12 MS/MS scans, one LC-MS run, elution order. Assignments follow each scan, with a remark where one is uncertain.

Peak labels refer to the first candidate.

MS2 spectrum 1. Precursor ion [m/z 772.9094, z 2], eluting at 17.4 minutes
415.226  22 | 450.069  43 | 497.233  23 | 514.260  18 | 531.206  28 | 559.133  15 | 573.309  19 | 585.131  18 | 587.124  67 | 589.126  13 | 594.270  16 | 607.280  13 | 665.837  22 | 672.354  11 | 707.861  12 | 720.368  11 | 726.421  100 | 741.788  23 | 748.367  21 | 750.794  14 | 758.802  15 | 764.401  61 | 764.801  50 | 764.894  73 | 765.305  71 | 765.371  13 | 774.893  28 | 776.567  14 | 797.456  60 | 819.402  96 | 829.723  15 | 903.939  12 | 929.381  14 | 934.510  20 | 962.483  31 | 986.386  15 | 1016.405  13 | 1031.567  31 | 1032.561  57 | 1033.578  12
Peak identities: 497.233 is b5-NH3, 514.260 is b5, 573.309 is y10²⁺, 665.837 is y12²⁺, 707.861 is y13-NH3²⁺, 720.368 is a7, 726.421 is y6, 748.367 is b7, 764.401 is prec-NH3²⁺, 797.456 is y7, 819.402 is b8, 934.510 is y8, 1031.567 is y9
ID: LTANNPHAPQNIVR - fairly confident, 90%
Precursor mass error: -11.4 ppm | Cleavages seen: 6 of 13 | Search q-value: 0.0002 | Measured neutral mass: 1543.804 Da

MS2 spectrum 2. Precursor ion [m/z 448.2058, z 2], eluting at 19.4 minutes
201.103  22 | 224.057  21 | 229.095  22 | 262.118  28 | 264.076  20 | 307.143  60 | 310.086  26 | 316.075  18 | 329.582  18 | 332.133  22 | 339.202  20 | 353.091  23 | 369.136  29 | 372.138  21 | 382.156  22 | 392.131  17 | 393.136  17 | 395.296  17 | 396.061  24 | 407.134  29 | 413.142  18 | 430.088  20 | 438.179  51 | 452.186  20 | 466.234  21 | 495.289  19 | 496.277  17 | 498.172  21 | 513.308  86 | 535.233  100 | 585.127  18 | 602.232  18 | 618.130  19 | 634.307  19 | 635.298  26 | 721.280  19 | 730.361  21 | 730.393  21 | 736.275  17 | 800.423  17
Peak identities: 262.118 is b2, 307.143 is y2, 438.179 is y3, 535.233 is y4, 634.307 is y5
ID: FNVPMC[Carbamidomethyl]K - fairly confident, 95%
Precursor mass error: -13.5 ppm | Cleavages seen: 4 of 6 | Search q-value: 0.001 | Measured neutral mass: 894.397 Da

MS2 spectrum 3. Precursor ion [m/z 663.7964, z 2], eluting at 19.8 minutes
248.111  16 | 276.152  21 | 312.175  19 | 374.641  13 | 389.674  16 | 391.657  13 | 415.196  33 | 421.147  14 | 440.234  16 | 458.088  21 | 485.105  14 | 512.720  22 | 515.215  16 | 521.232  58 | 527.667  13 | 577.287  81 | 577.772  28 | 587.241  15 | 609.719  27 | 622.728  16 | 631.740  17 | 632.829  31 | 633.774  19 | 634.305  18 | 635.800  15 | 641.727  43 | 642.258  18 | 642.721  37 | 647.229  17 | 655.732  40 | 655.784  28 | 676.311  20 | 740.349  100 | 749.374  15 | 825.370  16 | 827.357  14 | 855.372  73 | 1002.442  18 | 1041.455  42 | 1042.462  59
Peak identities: 312.175 is y2, 415.196 is int DLW, 440.234 is y3, 512.720 is y7-NH3²⁺, 521.232 is y7²⁺, 577.287 is y4, 577.772 is y8²⁺, 587.241 is b5, 740.349 is y5, 855.372 is y6, 1041.455 is y7
ID: GDLWDYHQHR - confident, 99%
Precursor mass error: -9.0 ppm | Cleavages seen: 7 of 9 | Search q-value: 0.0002 | Measured neutral mass: 1325.578 Da

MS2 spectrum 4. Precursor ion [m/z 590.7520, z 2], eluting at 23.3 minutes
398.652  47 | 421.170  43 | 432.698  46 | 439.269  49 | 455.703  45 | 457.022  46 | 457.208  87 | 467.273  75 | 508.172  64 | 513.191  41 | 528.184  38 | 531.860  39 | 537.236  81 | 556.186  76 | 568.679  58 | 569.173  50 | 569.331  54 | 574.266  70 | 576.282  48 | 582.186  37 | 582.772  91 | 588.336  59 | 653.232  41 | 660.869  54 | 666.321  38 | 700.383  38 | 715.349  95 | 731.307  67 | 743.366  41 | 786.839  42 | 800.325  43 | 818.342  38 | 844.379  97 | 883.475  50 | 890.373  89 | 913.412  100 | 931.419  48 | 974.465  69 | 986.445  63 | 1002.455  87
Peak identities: 457.208 is b8-H2O²⁺, 715.349 is b6, 913.412 is b8-H2O, 931.419 is b8, 1002.455 is b9
ID: LPFHGYESAC[Carbamidomethyl] - doubtful, 35%
Measured neutral mass: 1179.489 Da

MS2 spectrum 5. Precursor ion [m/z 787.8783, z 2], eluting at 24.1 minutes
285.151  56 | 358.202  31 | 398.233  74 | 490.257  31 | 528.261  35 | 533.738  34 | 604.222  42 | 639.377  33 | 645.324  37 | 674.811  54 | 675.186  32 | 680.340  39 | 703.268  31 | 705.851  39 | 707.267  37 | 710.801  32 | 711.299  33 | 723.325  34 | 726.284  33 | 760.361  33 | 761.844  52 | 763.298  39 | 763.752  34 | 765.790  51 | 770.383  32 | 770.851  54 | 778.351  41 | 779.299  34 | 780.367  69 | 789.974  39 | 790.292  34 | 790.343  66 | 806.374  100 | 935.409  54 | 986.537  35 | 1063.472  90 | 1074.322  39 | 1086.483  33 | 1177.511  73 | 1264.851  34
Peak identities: 285.151 is int NAV, 358.202 is y3-H2O, 398.233 is b4, 490.257 is y4, 806.374 is y7, 935.409 is y8, 1063.472 is y9, 1177.511 is y10
ID: INAVNQEAMNNTQK - fairly confident, 90%
Precursor mass error: -6.2 ppm | Cleavages seen: 5 of 13 | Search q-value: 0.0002 | Measured neutral mass: 1573.742 Da

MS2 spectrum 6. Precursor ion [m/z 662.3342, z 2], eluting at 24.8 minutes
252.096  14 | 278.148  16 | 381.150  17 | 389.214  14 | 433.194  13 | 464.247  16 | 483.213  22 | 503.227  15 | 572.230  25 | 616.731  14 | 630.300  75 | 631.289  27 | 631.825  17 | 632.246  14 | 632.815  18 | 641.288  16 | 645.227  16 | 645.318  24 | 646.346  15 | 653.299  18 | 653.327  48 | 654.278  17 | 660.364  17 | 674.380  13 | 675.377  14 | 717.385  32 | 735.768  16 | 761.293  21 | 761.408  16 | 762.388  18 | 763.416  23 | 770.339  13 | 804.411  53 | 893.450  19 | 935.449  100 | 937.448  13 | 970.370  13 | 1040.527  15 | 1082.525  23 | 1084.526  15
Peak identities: 389.214 is b3, 503.227 is b4-NH3, 653.327 is prec-H2O²⁺, 660.364 is y5, 717.385 is y6, 804.411 is y7, 935.449 is y8, 1082.525 is y9
ID: QLFMSGVNK[Carbamyl]EK - tentative, 60%; QLFMSGVNKEK[Carbamyl] - doubtful, 25%
Positional isomers that this scan does not fully resolve.
Measured neutral mass: 1322.654 Da

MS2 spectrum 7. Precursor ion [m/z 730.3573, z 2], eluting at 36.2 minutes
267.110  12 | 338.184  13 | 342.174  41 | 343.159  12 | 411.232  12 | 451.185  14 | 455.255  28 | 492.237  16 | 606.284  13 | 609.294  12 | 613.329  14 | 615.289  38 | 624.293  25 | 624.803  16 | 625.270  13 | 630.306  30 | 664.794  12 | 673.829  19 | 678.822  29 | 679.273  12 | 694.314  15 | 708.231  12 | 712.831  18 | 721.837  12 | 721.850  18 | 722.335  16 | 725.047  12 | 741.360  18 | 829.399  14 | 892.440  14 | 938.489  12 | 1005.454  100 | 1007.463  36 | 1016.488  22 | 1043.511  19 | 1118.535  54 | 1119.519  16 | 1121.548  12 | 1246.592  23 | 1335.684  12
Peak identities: 342.174 is b3, 455.255 is b4, 615.289 is y10-NH3²⁺, 694.314 is y5, 721.837 is prec-NH3²⁺, 722.335 is prec-NH3²⁺ M+1, 1005.454 is y8, 1118.535 is y9, 1246.592 is y10
ID: NVQILT[Dehydrated]DEQFDR - doubtful, 25%; NVQILTD[Dehydrated]EQFDR - doubtful, 15%
Positional isomers that this scan does not fully resolve.
Measured neutral mass: 1458.700 Da

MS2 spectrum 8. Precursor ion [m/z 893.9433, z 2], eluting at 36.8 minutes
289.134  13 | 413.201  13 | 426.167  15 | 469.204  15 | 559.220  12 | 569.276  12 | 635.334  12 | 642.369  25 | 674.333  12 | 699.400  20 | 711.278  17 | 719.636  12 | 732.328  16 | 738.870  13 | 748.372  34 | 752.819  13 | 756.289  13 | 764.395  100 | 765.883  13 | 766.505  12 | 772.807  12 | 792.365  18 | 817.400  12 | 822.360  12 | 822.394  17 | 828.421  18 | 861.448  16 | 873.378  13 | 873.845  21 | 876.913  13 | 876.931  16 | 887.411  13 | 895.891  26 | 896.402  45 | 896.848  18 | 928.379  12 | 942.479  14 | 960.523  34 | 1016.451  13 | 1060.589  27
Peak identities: 469.204 is int QPDQ, 711.278 is b6-NH3, 748.372 is y6, 764.395 is y13²⁺, 828.421 is y14²⁺, 861.448 is y7, 960.523 is y8
ID: MQPDQQVVINC[Carbamidomethyl]SIVR - fairly confident, 85%
Precursor mass error: -8.1 ppm | Cleavages seen: 5 of 14 | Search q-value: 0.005 | Measured neutral mass: 1785.872 Da

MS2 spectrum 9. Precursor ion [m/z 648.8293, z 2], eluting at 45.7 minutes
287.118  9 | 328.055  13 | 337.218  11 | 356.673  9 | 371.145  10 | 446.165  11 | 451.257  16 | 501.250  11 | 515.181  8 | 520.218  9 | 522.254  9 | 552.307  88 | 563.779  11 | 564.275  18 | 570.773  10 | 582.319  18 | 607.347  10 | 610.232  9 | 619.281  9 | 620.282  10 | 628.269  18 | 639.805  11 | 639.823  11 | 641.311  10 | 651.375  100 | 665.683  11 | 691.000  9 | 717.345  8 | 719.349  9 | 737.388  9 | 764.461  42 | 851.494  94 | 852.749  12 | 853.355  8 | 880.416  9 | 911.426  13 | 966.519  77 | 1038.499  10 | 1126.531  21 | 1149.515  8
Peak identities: 446.165 is b4, 451.257 is y3, 515.181 is b5-H2O, 552.307 is y4, 563.779 is y9²⁺, 628.269 is b6-H2O, 639.823 is prec-H2O²⁺, 651.375 is y5, 764.461 is y6, 851.494 is y7, 966.519 is y8, 1126.531 is y9
ID: GLC[Carbamidomethyl]DSIVTIYR - confident, 99%
Precursor mass error: -8.0 ppm | Cleavages seen: 7 of 10 | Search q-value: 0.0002 | Measured neutral mass: 1295.644 Da

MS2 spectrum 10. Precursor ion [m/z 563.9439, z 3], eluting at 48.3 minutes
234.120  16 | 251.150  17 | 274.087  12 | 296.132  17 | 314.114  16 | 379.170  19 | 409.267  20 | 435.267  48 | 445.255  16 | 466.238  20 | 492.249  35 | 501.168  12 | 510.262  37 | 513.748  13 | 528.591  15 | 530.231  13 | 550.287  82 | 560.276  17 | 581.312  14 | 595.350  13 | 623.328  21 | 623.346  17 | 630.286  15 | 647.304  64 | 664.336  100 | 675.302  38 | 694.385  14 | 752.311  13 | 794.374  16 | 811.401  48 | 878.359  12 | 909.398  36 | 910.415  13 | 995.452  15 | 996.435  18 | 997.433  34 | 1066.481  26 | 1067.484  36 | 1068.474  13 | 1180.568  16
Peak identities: nothing assigned
ID: unidentified
Measured neutral mass: 1688.810 Da

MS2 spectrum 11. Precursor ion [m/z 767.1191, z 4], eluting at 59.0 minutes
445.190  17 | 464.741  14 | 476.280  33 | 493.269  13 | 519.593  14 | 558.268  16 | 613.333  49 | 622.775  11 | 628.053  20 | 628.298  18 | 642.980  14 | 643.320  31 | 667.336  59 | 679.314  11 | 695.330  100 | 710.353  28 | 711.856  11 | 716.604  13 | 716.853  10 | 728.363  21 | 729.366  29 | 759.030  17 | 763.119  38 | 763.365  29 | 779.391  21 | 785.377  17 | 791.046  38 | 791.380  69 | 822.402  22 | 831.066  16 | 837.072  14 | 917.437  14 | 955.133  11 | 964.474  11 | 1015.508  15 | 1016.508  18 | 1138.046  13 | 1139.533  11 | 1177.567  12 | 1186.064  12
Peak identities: nothing assigned
ID: none found
Measured neutral mass: 3064.447 Da

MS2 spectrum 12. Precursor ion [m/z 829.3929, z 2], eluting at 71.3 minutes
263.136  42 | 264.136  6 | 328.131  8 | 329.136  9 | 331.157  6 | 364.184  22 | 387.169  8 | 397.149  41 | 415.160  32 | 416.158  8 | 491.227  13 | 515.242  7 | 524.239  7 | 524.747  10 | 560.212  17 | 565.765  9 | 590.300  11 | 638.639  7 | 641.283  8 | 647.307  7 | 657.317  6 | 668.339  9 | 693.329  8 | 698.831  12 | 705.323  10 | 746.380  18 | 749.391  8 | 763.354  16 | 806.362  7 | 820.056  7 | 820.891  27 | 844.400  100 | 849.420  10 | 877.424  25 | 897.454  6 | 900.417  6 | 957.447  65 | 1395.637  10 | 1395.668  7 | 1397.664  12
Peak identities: 263.136 is y2, 331.157 is int TQT, 364.184 is y3, 491.227 is b4, 590.300 is b5, 763.354 is y7-H2O, 820.891 is prec-NH3²⁺, 877.424 is b8, 1395.668 is b13
ID: MPVYVMGVTSTQTPF - fairly confident, 90%
Precursor mass error: -10.8 ppm | Cleavages seen: 5 of 14 | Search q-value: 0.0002 | Measured neutral mass: 1656.771 Da

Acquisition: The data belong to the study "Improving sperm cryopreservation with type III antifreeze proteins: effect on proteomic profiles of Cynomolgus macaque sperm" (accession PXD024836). Conditions of this sample: organism: Macaca fascicularis; material: sperm. The protease here was trypsin. Instrument | timsTOF Pro.